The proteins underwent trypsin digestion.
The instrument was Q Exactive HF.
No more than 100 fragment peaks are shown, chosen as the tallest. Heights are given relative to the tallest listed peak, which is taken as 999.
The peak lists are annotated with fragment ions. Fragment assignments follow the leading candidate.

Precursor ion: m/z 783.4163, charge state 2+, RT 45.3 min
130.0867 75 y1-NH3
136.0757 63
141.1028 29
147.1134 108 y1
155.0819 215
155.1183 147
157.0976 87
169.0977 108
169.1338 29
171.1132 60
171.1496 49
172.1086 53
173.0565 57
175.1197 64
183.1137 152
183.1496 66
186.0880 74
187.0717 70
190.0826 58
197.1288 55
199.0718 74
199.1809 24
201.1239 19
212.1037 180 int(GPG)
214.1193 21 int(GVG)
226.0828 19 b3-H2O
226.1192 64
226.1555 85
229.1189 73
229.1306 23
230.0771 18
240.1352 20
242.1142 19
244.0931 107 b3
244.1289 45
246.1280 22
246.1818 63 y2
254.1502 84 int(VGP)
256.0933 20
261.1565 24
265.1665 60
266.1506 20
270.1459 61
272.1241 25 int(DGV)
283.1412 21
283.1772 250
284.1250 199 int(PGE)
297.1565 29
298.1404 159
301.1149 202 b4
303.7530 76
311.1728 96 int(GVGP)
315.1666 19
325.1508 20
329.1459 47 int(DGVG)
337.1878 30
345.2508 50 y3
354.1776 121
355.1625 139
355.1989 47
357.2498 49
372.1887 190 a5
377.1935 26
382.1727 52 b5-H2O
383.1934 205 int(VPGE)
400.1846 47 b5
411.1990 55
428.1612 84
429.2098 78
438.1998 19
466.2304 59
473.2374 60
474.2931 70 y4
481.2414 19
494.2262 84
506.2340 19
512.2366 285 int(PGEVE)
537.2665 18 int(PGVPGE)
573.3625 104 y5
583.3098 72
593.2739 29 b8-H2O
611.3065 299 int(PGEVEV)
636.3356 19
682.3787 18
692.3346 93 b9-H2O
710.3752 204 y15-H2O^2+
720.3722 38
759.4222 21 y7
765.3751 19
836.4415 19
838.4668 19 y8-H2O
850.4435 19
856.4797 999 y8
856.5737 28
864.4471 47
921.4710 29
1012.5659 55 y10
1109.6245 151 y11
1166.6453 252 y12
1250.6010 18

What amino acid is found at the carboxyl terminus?
Lysine, symbol K.

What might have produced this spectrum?
GADGVGPGVPGEVEVVK (confident, 99%)